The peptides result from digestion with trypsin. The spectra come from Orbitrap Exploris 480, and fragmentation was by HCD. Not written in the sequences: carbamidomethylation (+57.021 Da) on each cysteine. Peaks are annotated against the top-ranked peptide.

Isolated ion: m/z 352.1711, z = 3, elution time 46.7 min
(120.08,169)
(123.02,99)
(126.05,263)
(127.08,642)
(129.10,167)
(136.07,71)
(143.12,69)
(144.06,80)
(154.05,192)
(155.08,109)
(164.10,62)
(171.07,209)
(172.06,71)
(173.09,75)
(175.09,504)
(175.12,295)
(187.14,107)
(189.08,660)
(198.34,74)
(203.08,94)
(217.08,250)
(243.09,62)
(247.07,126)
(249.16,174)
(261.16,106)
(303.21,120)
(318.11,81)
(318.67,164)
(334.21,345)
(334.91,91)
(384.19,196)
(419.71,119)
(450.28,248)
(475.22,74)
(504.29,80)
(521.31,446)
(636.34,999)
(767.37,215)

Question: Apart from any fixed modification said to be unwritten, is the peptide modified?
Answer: No, nothing to report.

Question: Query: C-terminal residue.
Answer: Residue: arginine (R).

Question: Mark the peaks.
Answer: 120.08 -> immonium F, 175.09 -> int(AM-CO), 175.12 -> y1, 189.08 -> a2, 203.08 -> int(AM), 217.08 -> b2, 247.07 -> int(MD), 261.16 -> y4^2, 303.21 -> y2, 318.11 -> int(AMD), 318.67 -> y5^2, 384.19 -> y6^2, 419.71 -> y7^2, 450.28 -> y3, 475.22 -> y8-H2O^2, 504.29 -> y4-NH3, 521.31 -> y4, 636.34 -> y5, 767.37 -> y6

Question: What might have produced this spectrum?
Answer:
1. SEAMDAFKR: 0.99